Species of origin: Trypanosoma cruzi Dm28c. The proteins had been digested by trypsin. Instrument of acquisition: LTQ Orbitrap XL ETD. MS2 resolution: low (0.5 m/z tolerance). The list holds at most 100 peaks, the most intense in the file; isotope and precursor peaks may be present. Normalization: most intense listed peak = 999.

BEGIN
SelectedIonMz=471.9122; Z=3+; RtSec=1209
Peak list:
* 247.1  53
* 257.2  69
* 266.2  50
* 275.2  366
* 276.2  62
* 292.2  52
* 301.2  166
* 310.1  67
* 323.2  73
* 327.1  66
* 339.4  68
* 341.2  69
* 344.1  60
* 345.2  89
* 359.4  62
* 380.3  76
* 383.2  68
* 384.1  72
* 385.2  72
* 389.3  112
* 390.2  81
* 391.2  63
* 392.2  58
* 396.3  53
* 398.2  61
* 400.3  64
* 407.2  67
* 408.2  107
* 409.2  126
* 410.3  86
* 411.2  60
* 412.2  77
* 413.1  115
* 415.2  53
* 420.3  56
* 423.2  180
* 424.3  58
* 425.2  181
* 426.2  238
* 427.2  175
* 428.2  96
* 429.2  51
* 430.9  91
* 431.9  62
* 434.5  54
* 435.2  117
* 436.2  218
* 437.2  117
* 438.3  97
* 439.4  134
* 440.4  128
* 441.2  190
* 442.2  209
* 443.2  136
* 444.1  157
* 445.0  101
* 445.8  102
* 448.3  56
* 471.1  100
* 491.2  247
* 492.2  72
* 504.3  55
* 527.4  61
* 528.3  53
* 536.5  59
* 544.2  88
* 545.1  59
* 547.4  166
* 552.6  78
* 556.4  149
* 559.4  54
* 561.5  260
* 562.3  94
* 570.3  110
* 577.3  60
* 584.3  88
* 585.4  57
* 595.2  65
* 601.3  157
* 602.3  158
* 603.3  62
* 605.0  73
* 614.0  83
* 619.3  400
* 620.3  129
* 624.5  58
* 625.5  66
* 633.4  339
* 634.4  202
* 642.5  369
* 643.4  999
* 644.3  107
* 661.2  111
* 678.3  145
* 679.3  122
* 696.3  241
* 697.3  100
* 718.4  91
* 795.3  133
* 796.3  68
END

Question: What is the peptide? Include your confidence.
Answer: KYSDTTVQTDKK (0.99)

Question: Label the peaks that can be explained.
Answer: 643.4: y11^2+, 619.3: y5, 275.2: y2, 491.2: y4, 696.3: b6, 795.3: b7, 620.3: y5 isotope, 570.3: b10^2+, 697.3: b6 isotope, 718.4: y6, 492.2: y4 isotope, 796.3: b7 isotope, 595.2: b5, 292.2: b2